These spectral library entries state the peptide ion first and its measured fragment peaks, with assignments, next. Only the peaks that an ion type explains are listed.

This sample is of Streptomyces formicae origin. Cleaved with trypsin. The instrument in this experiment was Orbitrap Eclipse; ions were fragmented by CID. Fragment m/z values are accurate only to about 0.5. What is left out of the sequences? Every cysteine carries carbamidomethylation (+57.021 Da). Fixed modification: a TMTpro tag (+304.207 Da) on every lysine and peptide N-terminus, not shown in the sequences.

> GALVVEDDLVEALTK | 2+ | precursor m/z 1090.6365
"433.29","36.3" <b2 or y1-H2O>
"451.34","34.2" <y1>
"546.32","62.1" <b3>
"547.36","17.8" <b3 M+1>
"552.46","48.2" <y2>
"645.38","100.0" <b4>
"646.44","46.8" <b4 M+1>
"665.41","40.1" <y3>
"666.30","20.2" <y3 M+1>
"736.48","67.4" <y4>
"737.45","32.6" <y4 M+1>
"744.46","51.9" <b5>
"745.42","13.4" <b5 M+1>
"847.48","15.4" <y5-H2O>
"865.45","66.0" <y5>
"873.48","44.4" <b6>
"964.54","28.2" <y6>
"965.51","21.9" <y6 M+1>
"988.56","53.0" <b7>
"1077.64","41.9" <y7>
"1078.50","25.8" <y7 M+1>
"1103.59","58.2" <b8>
"1104.56","37.8" <b8 M+1>
"1192.68","44.4" <y8>
"1216.60","46.8" <b9>
"1307.75","30.9" <y9>
"1315.67","63.4" <b10>
"1436.74","36.2" <y10>
"1444.68","32.9" <b11>
"1515.76","35.1" <b12>
"1535.74","52.1" <y11>
"1628.83","17.9" <b13>
"1730.90","29.3" <y13-NH3>
Reliability: 0.99

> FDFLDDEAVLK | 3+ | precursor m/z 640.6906
"451.31","100.0" <y1>
"546.41","4.0" <y2-H2O>
"564.40","84.1" <y2>
"565.39","32.9" <y2 M+1>
"567.33","4.0" <b2>
"594.27","20.8" <b7 2+>
"629.77","56.5" <b8 2+>
"663.45","11.9" <y3>
"664.42","5.9" <y3 M+1>
"678.81","58.6" <b9 2+>
"735.82","96.0" <b10 2+>
"827.44","3.5" <b4>
"942.47","4.1" <b5>
"1257.60","2.8" <b8>
Reliability: 0.99